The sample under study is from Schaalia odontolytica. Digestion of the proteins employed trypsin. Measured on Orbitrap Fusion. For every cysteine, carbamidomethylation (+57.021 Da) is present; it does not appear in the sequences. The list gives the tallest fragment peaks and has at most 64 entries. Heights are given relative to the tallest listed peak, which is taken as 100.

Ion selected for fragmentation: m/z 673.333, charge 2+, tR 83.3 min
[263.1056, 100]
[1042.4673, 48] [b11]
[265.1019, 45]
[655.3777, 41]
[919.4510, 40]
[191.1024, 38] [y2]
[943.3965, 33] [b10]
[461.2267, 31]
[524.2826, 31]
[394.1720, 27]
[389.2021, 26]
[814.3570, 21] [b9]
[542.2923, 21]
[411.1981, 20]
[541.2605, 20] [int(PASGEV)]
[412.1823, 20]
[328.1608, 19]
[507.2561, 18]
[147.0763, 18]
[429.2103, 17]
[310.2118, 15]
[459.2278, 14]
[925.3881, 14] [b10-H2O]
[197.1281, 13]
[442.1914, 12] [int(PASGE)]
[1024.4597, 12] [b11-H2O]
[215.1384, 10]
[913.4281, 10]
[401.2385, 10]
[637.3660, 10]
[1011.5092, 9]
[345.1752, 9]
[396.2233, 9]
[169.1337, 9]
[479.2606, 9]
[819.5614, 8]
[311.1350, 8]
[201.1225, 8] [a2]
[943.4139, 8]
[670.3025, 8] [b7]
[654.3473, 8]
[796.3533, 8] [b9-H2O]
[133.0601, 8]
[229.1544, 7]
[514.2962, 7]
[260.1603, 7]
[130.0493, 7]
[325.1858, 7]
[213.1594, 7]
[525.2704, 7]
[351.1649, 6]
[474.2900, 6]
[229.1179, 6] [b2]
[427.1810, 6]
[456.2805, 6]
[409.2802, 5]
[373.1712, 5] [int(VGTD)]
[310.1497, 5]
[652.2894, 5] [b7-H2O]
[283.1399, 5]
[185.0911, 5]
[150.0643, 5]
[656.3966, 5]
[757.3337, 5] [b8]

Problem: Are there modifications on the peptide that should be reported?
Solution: No.

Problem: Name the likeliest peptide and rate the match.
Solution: EVGTDPASGEVITA
How sure: fairly confident, 90%
Close rivals: nothing close

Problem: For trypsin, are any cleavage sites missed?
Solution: No, none.

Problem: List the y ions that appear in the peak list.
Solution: y2.

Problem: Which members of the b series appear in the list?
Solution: b2, b7, b8, b9, b10 and b11.